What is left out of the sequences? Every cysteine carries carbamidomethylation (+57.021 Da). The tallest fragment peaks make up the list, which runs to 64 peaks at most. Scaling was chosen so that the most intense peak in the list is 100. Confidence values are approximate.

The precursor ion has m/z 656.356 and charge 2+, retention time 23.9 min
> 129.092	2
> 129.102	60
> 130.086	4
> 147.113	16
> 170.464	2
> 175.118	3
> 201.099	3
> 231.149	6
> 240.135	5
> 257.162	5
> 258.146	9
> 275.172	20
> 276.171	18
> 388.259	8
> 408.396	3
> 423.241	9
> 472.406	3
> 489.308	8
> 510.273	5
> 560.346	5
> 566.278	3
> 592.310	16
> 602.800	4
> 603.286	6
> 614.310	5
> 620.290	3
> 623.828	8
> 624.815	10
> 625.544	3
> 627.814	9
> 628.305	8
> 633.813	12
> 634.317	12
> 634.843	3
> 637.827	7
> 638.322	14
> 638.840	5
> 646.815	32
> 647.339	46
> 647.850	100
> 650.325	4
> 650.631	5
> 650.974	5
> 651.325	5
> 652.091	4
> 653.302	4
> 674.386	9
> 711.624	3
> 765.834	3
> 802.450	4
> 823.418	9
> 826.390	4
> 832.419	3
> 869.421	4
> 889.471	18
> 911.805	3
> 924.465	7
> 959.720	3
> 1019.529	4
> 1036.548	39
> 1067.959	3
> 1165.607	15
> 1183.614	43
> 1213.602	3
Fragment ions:
- precursor-NH3 2+, 647.850
- y1-H2O, 129.102
- precursor-H2O 2+, 647.339
- y10, 1183.614
- y9, 1036.548
- y2, 275.172
- y8, 889.471
- b2, 276.171
- y1, 147.113
- y10 2+, 592.310
- b10, 1165.607
- b5, 638.322
- y2-NH3, 258.146
- b3, 423.241
- b7, 823.418
- y6, 674.386
- y4, 489.308
- y3, 388.259
- b8, 924.465
- b4, 510.273
- y5, 560.346
- y2-H2O, 257.162
- b9-H2O, 1019.529
- y1-NH3, 130.086
- y7, 802.450
Best hit: KFFSQNATIQK - almost certain, 99%
PTMs: none; Molecular formula: C60H94N16O17; Monoisotopic mass: 1310.6983 Da; Intensity explained: 70%; Backbone bonds with an ion: 10 of 10; Measured neutral mass: 1310.697 Da; Stretches of unproven order: none

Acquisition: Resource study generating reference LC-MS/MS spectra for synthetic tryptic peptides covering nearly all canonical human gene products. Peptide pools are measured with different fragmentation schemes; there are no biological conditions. The sample: run type: standard. Note that fragmentation was by HCD. These are synthetic peptides, not a digest.